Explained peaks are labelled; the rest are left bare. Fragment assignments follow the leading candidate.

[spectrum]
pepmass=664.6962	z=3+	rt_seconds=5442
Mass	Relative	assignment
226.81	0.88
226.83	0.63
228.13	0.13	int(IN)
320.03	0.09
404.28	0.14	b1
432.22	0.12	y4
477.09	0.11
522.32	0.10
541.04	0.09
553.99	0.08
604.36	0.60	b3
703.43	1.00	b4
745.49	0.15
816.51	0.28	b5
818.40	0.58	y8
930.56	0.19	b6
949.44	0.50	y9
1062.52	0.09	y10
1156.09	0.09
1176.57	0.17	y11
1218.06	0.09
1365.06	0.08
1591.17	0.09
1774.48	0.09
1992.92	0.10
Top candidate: (tmtpro)-VEAVINLMGESIAGER [very high, 99%]
Modifications: a TMTpro tag on the N-terminus
Intensity explained: 59%
Organism: Bdellovibrio bacteriovorus
Order not fixed by the main ion series: E2-A3, G9-I12, A13-R16

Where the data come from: The specimen is from Bdellovibrio bacteriovorus HD100. Sample conditions: strain: HD100 and K-12 MG1655; material: cell pellet; genotype: wild type; medium: Ca/HEPES buffer. Proteins were digested with trypsin. Spectra from Orbitrap Fusion Lumos.